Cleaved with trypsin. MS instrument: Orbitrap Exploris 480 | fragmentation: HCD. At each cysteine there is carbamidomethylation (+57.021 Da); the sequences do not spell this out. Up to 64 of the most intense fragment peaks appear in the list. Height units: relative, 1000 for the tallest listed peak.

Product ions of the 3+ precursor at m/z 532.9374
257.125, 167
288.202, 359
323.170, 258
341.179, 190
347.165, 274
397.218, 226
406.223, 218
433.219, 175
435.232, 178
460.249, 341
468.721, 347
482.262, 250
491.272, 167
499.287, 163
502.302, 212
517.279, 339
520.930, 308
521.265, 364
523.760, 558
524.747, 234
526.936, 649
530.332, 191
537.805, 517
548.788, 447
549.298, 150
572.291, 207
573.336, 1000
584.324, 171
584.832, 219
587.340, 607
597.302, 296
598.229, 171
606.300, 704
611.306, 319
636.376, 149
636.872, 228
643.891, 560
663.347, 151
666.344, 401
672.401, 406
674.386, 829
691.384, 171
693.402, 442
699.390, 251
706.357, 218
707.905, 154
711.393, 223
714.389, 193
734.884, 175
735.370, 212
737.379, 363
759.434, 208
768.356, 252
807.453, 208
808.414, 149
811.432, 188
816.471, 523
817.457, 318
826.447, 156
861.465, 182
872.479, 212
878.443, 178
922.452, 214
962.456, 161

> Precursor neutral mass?
1595.790 Da, the result of (m/z minus 1.00728) times 3.

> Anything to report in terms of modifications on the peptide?
Yes. Present: deamidation on N13.

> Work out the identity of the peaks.
347.165: y3 +N[Deamidated]GR; 460.249: y4 +L; 573.336: y5 +L; 674.386: y6 +T; 811.432: y7 +H; 406.223: y7 2+; 491.272: y9 2+ +VA; 548.788: y10 2+ +D; 606.300: y11 2+ +D; 706.357: y13 2+ +SL; 397.218: y7-H2O 2+; 482.262: y9-H2O 2+; 597.302: y11-H2O 2+; 768.356: b8-H2O; 526.936: precursor-H2O 3+

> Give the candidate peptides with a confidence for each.
QGSLDDVAHTLLN[Deamidated]GR
Conf.: probable

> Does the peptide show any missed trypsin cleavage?
No missed sites.

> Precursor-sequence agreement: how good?
Theoretical m/z 532.9374; mass error 0.0 ppm.